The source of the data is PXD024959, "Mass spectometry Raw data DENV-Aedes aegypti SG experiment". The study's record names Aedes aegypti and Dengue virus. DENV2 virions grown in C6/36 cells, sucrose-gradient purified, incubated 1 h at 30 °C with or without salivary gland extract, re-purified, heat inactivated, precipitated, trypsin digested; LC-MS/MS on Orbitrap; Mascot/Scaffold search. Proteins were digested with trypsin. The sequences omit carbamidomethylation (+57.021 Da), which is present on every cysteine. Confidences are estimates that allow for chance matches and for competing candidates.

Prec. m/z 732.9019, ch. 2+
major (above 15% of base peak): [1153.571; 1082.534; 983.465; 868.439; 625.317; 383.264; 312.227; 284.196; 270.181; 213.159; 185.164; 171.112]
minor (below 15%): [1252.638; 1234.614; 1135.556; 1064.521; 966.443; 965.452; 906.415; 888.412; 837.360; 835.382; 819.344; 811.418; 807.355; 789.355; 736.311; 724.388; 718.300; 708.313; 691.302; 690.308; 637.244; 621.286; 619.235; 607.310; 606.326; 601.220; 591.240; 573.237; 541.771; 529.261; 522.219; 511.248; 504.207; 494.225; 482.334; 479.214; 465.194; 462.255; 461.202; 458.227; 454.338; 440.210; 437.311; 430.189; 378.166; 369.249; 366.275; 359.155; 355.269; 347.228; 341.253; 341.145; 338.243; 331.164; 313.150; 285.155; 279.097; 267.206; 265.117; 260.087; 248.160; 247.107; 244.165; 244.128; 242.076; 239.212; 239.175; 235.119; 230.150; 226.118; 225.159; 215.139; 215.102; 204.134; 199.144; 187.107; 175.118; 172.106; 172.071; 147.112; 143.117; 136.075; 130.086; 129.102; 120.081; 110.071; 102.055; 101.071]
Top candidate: VLVAVN(deam)GSVYDVTK
Chance of being right: 99%
Monoisotopic mass: 1463.7872 Da; Precursor mass error: +1.4 ppm; Matched intensity: 80%; Backbone bonds with an ion: 12 of 13; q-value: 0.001; Source protein: Uncharacterized protein (5564249, Q0IFR2); Protein positions: 90-103; Species: Aedes aegypti; Order taken from the database: V1-L2
Interpreted peaks: 213.159 b2 | 983.465 y9 | 185.164 a2 | 312.227 b3 | 1153.571 y11 | 1082.534 y10 | 383.264 b4 | 868.439 y8 | 171.112 internal-VA | 625.317 y5 | 270.181 internal-VAV | 284.196 internal-LVA | 462.255 y4 | 143.117 internal-VA-CO | 1252.638 y12 | 129.102 y1-H2O | 355.269 a4 | 347.228 y3 | 248.160 y2 | 811.418 y7 | 724.388 y6 | 136.075 imm(Y) | 359.155 internal-VN(deam)GS | 147.112 y1 | 965.452 y9-H2O | 966.443 y9-NH3 | 378.166 internal-VYD | 1064.521 y10-H2O | 541.771 y10^2+ | 130.086 y1-NH3 | 1135.556 y11-H2O | 242.076 internal-N(deam)GS-H2O | 465.194 internal-SVYD | 187.107 internal-SV | 479.214 internal-YDVT | 244.128 internal-GSV | 482.334 b5 | 226.118 internal-GSV-H2O | 607.310 y5-H2O | 260.087 internal-N(deam)GS | 230.150 y2-H2O | 279.097 internal-YD | 454.338 a5 | 215.102 internal-VN(deam)